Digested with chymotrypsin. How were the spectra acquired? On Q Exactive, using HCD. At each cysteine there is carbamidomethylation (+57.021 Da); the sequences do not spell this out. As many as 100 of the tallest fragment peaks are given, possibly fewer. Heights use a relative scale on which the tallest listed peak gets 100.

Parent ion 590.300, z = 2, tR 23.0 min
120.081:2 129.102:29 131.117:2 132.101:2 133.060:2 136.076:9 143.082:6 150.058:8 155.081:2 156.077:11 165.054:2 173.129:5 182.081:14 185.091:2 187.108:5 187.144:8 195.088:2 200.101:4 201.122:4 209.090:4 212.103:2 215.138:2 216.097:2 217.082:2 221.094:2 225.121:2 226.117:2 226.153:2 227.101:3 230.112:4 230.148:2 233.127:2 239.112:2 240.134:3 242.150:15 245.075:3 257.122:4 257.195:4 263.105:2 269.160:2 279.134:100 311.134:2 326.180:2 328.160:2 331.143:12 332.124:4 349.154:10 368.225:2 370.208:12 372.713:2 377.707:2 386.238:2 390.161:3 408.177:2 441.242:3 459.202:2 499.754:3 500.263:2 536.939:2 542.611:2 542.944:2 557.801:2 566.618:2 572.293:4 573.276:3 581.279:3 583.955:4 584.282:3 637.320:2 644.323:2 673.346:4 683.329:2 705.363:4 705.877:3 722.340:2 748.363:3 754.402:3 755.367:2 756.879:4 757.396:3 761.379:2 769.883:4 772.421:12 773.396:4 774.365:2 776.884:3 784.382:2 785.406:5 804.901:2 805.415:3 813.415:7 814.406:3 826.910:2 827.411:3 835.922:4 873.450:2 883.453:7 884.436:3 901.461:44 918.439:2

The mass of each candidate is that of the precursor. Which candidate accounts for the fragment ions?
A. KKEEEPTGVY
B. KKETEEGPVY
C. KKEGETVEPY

C; KKEGETVEPY.

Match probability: 99%
Annotated peaks: 136.076 is immonium Y; 173.129 is int. TV-CO; 182.081 is y1; 201.122 is int. TV; 209.090 is int. EP-H2O; 227.101 is int. EP; 257.195 is b2; 279.134 is y2; 368.225 is b3-H2O; 377.707 is b7-H2O 2+; 386.238 is b3; 390.161 is y3-H2O; 408.177 is y3; 499.754 is b9 2+; 572.293 is b5; 673.346 is b6; 754.402 is b7-H2O; 772.421 is b7; 883.453 is b8-H2O; 884.436 is b8-NH3; 901.461 is b8